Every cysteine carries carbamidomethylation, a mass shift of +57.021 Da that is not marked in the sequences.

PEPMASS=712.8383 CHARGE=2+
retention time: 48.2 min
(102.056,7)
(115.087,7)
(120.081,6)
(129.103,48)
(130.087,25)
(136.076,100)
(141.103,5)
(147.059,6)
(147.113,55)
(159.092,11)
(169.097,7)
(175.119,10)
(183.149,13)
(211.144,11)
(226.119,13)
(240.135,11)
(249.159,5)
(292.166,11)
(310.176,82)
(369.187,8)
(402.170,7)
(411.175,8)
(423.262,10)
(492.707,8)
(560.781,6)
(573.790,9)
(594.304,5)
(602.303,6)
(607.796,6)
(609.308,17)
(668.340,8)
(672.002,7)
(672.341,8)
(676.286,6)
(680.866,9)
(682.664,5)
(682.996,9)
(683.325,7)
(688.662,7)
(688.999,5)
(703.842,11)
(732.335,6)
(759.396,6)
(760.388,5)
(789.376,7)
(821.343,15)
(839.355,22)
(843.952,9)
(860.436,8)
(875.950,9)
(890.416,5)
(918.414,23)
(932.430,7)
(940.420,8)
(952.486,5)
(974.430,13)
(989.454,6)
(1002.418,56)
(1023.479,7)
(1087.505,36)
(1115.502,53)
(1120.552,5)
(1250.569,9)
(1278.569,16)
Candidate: (fo)-RTESYSSYIYK, 30% / something unlisted, 70%
Peak annotations: y1 147.113, y2 310.176, y3 423.262, y6 760.388, b7 839.355, b8 1002.418, b9 1115.502, b10 1278.569, y1-H2O 129.103, y1-NH3 130.087, y2-H2O 292.166, b7-H2O 821.343, b7-H2O++ 411.175, b8-H2O++ 492.707, a9 1087.505, a10 1250.569, imm. E 102.056, imm. Y 136.076

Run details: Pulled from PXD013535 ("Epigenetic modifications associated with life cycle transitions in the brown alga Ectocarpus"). Organism(s): Ectocarpus siliculosus. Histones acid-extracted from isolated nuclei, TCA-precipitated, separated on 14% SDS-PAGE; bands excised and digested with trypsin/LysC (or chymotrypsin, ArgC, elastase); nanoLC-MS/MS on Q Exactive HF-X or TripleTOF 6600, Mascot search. Sample details: strain: Ec32; material: histones from isolated nuclei; extract: acid-extracted histones, SDS-PAGE gel band, protease digest. For digestion, trypsin was used. The mass spectrometer used was Q Exactive HF-X, with HCD as the fragmentation method.